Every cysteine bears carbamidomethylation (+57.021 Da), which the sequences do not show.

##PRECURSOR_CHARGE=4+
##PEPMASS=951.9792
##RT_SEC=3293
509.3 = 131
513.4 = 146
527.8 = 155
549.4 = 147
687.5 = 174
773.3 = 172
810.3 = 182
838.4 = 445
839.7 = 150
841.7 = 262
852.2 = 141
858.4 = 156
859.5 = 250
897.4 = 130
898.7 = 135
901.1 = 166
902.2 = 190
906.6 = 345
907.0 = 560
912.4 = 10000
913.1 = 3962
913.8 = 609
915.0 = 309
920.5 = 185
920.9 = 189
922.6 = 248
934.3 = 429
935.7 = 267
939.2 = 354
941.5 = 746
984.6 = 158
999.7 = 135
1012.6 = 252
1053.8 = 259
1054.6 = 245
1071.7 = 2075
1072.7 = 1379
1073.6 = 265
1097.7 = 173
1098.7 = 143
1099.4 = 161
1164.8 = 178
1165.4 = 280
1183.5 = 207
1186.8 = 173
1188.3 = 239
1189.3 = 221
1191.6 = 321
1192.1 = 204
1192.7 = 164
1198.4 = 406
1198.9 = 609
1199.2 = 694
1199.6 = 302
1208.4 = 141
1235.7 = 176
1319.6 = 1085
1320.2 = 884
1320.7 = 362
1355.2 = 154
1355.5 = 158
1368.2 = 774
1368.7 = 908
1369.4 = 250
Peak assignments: 912.4 -> y25 3+, 1071.7 -> b11, 1072.7 -> b11 13C, 1191.6 -> y21 2+, 1198.9 -> y11, 1319.6 -> y24 2+
Shortlist:
#1 IVTAKPAESSSPPASSSDFEDLFKDTPNLTTQQAPK	0.90
PTMs: none; Chemical formula: C166H262N42O60; Calculated mass: 3803.8741 Da; Precursor mass error: +3.6 ppm; Intensity explained: 44%; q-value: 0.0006; Precursor neutral mass: 3803.888 Da

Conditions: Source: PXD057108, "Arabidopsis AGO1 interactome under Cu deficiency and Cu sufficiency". Sample species: Arabidopsis thaliana. Proteins were cut into peptides with trypsin. Fragmentation: CID; instrument: Orbitrap Fusion. MS2 resolution: low (0.5 m/z tolerance).